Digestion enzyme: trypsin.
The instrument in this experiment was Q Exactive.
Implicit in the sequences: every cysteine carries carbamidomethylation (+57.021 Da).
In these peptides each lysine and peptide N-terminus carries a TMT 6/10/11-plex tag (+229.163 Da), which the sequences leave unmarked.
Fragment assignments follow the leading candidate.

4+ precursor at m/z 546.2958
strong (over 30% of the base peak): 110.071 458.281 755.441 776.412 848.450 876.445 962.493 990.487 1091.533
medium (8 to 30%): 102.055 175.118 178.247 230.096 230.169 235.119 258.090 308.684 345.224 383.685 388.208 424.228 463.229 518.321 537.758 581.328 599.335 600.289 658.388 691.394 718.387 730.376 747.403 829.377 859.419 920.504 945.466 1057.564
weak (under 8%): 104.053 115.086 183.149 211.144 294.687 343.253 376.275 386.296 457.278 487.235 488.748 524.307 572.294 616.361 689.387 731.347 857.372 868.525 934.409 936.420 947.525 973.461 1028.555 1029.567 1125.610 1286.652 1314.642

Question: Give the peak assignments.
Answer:
  175.12 y1+ +R
  345.22 y3+ +AV
  658.39 y6+ +LAE
  755.44 y7+ +P
  868.53 y8+ +L
  1028.56 y9+ +C
  1125.61 y10+ +P
  343.25 b1+ +L
  458.28 b2+ +D
  920.50 b6+
  1057.56 b7+ +H
  1314.64 b9+ +PC
  1029.57 a7+
  1286.65 a9+
  463.23 int DPHL
  581.33 int PLAEAV
  600.29 int PHLDH
  102.06 imm E
  110.07 imm H
  230.17 cleaved tag

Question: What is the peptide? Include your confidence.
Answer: LDPHLDHPCLPLAEAVR
Est. probability: 99%
Next best: -